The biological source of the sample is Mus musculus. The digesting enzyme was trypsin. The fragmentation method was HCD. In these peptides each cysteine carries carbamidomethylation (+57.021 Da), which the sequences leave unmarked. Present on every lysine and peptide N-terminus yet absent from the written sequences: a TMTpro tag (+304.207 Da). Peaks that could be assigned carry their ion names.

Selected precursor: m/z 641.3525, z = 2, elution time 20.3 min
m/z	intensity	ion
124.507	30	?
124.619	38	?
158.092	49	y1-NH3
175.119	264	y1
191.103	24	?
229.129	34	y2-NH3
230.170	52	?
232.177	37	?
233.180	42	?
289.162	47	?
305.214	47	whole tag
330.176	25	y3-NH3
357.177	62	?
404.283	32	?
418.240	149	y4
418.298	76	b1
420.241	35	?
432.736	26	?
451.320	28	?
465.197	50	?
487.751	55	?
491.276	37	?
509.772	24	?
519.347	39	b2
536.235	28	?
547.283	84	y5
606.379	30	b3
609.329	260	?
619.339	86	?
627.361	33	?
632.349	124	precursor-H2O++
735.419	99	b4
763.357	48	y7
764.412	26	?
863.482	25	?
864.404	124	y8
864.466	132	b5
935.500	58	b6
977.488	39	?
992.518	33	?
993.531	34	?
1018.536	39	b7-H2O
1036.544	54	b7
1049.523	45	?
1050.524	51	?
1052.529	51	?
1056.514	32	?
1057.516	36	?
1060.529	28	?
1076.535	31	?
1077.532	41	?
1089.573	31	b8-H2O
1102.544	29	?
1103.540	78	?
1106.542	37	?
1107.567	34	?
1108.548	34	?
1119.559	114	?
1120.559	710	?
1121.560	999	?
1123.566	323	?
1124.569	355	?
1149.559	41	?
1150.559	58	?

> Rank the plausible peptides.
* LTSEEATAR | 99%

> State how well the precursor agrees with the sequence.
A theoretical m/z of 641.3521 puts the error at +0.6 ppm.

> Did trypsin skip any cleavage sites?
No.

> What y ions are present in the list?
y1, y4, y5, y7 and y8.